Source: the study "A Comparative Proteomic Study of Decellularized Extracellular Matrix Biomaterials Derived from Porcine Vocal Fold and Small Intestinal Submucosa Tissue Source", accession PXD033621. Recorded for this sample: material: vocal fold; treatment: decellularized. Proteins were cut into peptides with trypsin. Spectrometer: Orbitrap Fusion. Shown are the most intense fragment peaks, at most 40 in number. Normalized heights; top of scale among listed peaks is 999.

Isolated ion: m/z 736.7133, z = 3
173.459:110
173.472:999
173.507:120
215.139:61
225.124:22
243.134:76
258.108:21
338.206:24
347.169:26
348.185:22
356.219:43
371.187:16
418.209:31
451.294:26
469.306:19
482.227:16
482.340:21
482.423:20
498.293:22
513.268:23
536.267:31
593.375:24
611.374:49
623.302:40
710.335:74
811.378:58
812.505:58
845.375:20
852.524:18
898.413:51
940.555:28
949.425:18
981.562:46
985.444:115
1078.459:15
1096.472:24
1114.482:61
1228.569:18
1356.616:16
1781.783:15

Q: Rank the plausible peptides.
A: ELLIAALQELESSTSSSTSNK, 99%

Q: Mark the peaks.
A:
348.185  y(3) +SNK
225.124  y(4)(2+) +T
536.267  y(5) +S
623.302  y(6) +S
710.335  y(7) +S
811.378  y(8) +T
898.413  y(9) +S
985.444  y(10) +S
1114.482  y(11) +E
1356.616  y(13) +EL
243.134  b(2) +EL
356.219  b(3) +L
469.306  b(4) +I
611.374  b(6) +AA
852.524  b(8) +LQ
981.562  b(9) +E
1096.472  y(11)-H2O
338.206  b(3)-H2O
451.294  b(4)-H2O
593.375  b(6)-H2O
215.139  a(2)

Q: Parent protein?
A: Conserved oligomeric Golgi complex subunit 1 (COG1, A0A8D0UXS2), residues 443 to 463 (other genes whose proteins hold it: 4).

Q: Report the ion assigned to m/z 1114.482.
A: Assignment for m/z 1114.482: y(11), i.e. the last 11 residues (ESSTSSSTSNK), charge 1+.

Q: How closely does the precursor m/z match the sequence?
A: Theoretical m/z = 736.7129, thus error = +0.5 ppm.